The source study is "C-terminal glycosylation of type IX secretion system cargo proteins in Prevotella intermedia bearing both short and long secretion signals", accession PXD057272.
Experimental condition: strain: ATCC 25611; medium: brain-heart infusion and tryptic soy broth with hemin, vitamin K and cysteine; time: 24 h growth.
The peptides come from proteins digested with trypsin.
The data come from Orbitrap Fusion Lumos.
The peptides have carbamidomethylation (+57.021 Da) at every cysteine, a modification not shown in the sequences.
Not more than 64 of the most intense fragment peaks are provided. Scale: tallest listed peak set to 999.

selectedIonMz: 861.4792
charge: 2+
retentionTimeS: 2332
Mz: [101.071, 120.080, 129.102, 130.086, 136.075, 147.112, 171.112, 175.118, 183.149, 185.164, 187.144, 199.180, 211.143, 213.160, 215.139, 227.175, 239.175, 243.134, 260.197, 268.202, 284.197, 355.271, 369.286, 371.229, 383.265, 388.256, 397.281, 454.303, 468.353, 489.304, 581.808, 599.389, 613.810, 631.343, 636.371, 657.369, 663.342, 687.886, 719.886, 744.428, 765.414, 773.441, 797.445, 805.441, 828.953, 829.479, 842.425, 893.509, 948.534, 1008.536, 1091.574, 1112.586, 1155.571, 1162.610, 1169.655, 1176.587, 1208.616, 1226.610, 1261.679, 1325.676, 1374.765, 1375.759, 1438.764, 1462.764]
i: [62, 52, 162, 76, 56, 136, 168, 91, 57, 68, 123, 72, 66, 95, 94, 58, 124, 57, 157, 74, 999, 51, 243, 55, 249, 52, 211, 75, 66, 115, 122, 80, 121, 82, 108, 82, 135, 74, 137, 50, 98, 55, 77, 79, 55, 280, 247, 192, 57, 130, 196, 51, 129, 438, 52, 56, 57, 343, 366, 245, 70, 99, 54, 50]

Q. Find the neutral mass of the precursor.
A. Computed: 1720.944 Da. Method: (m/z − 1.00728) × 2.

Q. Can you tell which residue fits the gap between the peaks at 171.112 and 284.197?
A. The observed gap, 113.085, agrees with the residue mass of leucine or isoleucine (L/I), 113.084.

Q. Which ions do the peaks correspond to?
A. immonium Q at 101.071, immonium F at 120.080, y1-H2O+ at 129.102, y1-NH3+ at 130.086, y1+ at 147.112, b2+ at 171.112, internal IV-CO at 185.164, internal II-CO at 199.180, internal IV at 213.160, internal II at 227.175, y2+ at 260.197, b3+ at 284.197, a4+ at 369.286, y3-NH3+ at 371.229, internal GIIV at 383.265, y3+ at 388.256, b4+ at 397.281, y4+ at 489.304, y10-CH4SO++ at 581.808, y10++ at 613.810, y11-CH4SO++ at 631.343, y5+ at 636.371, y11++ at 663.342, y12-CH4SO++ at 687.886, y12++ at 719.886, y6+ at 765.414, p-CH4SO++ at 829.479, y7+ at 893.509, y8+ at 1008.536, y9-CH4SO+ at 1091.574, y9+ at 1155.571, y10-CH4SO+ at 1162.610, b11-CH4SO+ at 1169.655, y10+ at 1226.610, y11-CH4SO+ at 1261.679, y11+ at 1325.676, y12-CH4SO+ at 1374.765, y12-CH4SO+ iso1 at 1375.759, y12+ at 1438.764, b13+ at 1462.764

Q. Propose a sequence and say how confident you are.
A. {"IGIIVAM(ox)DKEFTQLK": 0.99}

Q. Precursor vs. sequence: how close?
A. The theoretical value, m/z 861.4789, yields a relative error of +0.3 ppm.

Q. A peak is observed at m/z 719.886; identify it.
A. Assignment for m/z 719.886: y12++, i.e. the last 12 residues (IVAMDKEFTQLK), charge 2+.